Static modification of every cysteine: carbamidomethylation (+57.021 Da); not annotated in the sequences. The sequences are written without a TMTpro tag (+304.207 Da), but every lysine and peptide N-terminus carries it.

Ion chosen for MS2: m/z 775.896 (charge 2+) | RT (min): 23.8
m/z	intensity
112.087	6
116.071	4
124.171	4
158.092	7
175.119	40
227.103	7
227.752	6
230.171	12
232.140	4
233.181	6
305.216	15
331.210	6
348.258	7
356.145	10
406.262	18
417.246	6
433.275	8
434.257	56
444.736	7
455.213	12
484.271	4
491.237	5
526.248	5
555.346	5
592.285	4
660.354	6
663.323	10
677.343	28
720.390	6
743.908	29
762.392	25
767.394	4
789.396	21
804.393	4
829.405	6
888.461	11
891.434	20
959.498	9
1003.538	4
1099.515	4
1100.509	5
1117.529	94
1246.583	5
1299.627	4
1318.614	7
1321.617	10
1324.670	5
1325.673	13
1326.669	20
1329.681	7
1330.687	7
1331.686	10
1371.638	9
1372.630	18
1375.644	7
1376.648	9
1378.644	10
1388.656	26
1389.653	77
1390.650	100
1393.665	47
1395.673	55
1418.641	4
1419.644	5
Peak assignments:
112.087,immonium R-17
158.092,y1-17
175.119,y1
232.140,y2
305.216,cleaved tag
331.210,y3
356.145,PEE internal
406.262,a1
434.257,b1
455.213,PEEV internal
491.237,y4
526.248,PEEVA internal
592.285,y5
660.354,b3
663.323,y6
762.392,y7
789.396,b4
888.461,b5
891.434,y8
959.498,b6
1099.515,y10-18
1100.509,y10-17
1117.529,y10
Best hit: EPEEVATCVGR - 99%
Modified residues: only the fixed ones
Formula: C58[13C]7H108N16[15N]2O23S
Matched intensity: 39%
Bond coverage: 9 of 10
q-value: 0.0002
Measured neutral mass: 1549.777 Da
Residues the ladder does not order: P2-E3

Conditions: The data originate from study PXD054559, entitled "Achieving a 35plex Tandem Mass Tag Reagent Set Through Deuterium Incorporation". The material is from Homo sapiens. Experimental condition: material: cells. Cleaved with trypsin. The technique used to fragment the peptides was HCD.